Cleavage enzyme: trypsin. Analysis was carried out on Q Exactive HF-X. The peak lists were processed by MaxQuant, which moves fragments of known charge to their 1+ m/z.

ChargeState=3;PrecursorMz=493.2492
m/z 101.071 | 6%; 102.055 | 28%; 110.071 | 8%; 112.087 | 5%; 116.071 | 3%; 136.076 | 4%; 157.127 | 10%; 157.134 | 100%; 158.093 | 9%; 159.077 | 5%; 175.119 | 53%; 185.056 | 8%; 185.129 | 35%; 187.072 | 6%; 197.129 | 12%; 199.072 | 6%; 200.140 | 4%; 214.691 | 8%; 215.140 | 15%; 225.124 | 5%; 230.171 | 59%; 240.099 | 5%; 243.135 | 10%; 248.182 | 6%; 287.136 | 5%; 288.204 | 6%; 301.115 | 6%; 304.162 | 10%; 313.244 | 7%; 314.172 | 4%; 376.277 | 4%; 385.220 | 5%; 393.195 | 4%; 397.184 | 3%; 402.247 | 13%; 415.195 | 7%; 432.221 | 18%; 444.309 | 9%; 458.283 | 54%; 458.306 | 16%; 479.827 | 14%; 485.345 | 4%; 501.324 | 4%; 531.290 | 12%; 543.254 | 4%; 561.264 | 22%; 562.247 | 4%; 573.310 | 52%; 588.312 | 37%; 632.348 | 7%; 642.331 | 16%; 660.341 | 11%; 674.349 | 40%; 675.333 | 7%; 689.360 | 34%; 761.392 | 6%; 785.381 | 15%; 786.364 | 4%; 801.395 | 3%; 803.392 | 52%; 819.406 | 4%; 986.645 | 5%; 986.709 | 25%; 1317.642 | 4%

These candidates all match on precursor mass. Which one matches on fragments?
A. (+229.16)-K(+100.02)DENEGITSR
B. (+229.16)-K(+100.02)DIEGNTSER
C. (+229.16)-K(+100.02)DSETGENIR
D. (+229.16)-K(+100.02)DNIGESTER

C
Matched b and y ion counts: 3 for A, 4 for B, 9 for C and 4 for D.

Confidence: 90%
Fragment assignments: 102.06 = immonium E; 112.09 = immonium R-NH3; 158.09 = y1-NH3; 175.12 = y1; 230.17 = tag ion; 288.20 = y2; 301.12 = internal GEN; 385.22 = y3-NH3; 402.25 = y3; 458.28 = b1; 531.29 = y4; 573.31 = b2; 588.31 = y5; 632.35 = a3; 642.33 = b3-H2O; 660.34 = b3; 689.36 = y6